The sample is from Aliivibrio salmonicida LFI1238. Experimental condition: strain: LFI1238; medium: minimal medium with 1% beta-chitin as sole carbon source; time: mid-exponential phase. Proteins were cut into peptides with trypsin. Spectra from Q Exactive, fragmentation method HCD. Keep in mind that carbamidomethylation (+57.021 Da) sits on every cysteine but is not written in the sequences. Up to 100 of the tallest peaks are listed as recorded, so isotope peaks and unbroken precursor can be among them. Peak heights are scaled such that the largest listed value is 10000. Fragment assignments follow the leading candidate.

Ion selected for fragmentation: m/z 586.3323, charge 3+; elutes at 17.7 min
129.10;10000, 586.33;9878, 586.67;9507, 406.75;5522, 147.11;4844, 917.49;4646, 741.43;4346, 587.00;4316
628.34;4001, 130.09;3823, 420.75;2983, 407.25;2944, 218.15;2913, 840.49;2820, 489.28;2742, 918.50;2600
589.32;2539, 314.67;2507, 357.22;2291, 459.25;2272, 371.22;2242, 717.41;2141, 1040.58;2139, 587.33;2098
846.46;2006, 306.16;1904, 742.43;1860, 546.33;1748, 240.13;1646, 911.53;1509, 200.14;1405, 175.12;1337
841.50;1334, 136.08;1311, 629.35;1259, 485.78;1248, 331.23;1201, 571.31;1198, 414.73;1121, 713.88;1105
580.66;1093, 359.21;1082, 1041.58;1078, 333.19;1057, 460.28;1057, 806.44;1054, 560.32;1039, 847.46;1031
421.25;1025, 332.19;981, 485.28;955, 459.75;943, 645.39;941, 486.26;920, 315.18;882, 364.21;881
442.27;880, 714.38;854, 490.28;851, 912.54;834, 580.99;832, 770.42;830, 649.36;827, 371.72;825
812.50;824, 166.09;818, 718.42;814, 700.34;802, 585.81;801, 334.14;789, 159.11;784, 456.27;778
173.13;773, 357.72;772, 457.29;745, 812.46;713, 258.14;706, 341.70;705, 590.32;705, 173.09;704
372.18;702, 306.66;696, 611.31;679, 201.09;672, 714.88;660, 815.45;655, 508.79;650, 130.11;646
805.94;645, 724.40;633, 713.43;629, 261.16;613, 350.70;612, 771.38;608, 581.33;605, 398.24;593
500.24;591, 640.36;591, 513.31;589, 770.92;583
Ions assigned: -
Peptide: no reliable match
Precursor neutral mass: 1755.975 Da